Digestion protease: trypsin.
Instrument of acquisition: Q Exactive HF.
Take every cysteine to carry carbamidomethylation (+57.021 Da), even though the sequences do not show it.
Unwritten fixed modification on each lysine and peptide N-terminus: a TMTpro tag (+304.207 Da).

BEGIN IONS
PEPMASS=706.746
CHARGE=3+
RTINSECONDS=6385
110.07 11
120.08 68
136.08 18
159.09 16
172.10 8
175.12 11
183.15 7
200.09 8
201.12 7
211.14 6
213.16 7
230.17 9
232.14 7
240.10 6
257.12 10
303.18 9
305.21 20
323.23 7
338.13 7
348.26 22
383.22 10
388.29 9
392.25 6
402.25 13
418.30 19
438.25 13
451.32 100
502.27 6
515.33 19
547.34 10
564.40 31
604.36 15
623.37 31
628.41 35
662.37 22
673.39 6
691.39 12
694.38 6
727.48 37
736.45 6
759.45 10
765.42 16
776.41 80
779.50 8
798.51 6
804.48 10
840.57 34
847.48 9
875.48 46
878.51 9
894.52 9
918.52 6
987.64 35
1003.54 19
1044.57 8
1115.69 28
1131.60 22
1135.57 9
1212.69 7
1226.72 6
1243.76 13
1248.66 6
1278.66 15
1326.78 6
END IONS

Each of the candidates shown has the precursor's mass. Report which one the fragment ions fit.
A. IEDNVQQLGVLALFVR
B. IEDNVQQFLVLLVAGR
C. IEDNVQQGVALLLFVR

Answer: B
Looking at matched b and y ions, we get 11 for A, 19 for B and 11 for C.

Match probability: 0.99
Fragment annotation:
  175.12 y1
  232.14 y2
  303.18 y3
  402.25 y4
  515.33 y5
  628.41 y6
  727.48 y7
  840.57 y8
  987.64 y9
  1115.69 y10
  1243.76 y11
  418.30 b1
  547.34 b2
  662.37 b3
  776.41 b4
  875.48 b5
  1003.54 b6
  1131.60 b7
  1278.66 b8
  1226.72 y11-NH3
  847.48 a5
  213.16 int LV
  257.12 int QQ
  120.08 imm. F
  305.21 tag ion